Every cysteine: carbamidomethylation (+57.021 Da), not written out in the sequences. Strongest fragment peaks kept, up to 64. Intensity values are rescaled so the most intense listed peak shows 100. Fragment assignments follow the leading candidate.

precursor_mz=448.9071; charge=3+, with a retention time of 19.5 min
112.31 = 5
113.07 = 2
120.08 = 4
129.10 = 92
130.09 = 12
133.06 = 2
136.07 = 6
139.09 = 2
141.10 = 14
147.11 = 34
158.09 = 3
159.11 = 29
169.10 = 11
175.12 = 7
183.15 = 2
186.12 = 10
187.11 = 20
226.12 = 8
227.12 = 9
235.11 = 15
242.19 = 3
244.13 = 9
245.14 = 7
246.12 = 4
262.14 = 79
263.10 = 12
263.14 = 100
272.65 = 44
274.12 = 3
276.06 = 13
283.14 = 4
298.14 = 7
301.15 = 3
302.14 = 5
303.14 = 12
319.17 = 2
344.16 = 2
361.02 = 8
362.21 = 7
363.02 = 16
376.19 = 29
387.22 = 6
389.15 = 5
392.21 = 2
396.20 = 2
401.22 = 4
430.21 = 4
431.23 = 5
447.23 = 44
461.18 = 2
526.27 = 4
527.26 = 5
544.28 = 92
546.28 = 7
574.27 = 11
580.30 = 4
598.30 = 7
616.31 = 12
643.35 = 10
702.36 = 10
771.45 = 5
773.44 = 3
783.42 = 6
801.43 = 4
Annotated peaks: 175.12 y1, 319.17 y3, 376.19 y4, 447.23 y5, 544.28 y6, 272.65 y6^2, 643.35 y7, 771.45 y8, 580.30 y11^2, 186.12 b2, 301.15 b3, 461.18 b4, 574.27 b5, 702.36 b6, 801.43 b7, 401.22 b7^2, 158.09 y1-17, 430.21 y5-17, 526.27 y6-18, 527.26 y6-17, 169.10 b2-17, 283.14 b3-18, 783.42 b7-18, 392.21 b7-18^2, 773.44 a7, 226.12 int. PAG, 389.15 int. DCL
Likeliest peptide: GKDCLKVPAGGSR, secure, 99%
Modifications: only the fixed ones
Calculated monoisotopic mass: 1343.6980 Da
Share of listed intensity explained: 37%
Backbone bonds with an ion: 10 of 12

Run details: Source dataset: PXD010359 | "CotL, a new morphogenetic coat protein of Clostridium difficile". The sample under study is from Clostridioides difficile 630. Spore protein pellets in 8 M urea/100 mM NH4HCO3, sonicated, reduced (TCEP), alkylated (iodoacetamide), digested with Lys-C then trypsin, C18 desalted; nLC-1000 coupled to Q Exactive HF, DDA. The sample: strain: 630; material: spores; extract: total spore proteins, urea 8 M. Proteolytic enzyme: trypsin. Fragmentation: HCD; instrument: Q Exactive HF.